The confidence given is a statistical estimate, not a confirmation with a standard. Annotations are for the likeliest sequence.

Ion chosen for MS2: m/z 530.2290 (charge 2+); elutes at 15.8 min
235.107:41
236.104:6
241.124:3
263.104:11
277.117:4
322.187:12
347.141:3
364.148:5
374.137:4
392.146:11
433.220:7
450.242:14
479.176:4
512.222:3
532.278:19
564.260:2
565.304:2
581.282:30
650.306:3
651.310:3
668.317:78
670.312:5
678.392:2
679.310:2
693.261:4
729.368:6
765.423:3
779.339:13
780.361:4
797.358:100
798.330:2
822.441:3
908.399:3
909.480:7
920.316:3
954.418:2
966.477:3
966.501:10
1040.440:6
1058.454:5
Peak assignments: 322.187 is y2 +FR | 450.242 is y3 +Q | 581.282 is y4 +M | 668.317 is y5 +S | 797.358 is y6 +E | 263.104 is b2 +DF | 392.146 is b3 +E | 479.176 is b4 +S | 433.220 is y3-NH3 | 564.260 is y4-NH3 | 650.306 is y5-H2O | 779.339 is y6-H2O | 374.137 is b3-H2O | 235.107 is a2 | 364.148 is a3 | 277.117 is internal FE
Match: DFESMQFR (very strong)
Modifications: none | Chemical formula: C46H66N12O15S | Monoisotopic mass: 1058.4491 Da | Cleavages seen: 5 of 7 | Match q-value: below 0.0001 | From protein: Prepilin-type N-terminal cleavage/methylation domain-containing protein (Amuc_1525, B2ULF9) | Residues: 65-72 | Protein's organism: Akkermansia muciniphila | Precursor neutral mass: 1058.443 Da | Residues the ladder does not order: D1-F2, F7-R8

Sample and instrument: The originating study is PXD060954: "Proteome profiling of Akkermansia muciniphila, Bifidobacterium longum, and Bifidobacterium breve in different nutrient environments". The sample was obtained from Akkermansia muciniphila ATCC BAA-835. Sample details: strain: ATCC BAA-835; treatment: monoculture; medium: BHI base medium; material: cell pellet; time: 24 h. Protease: trypsin. Data acquired on timsTOF Pro.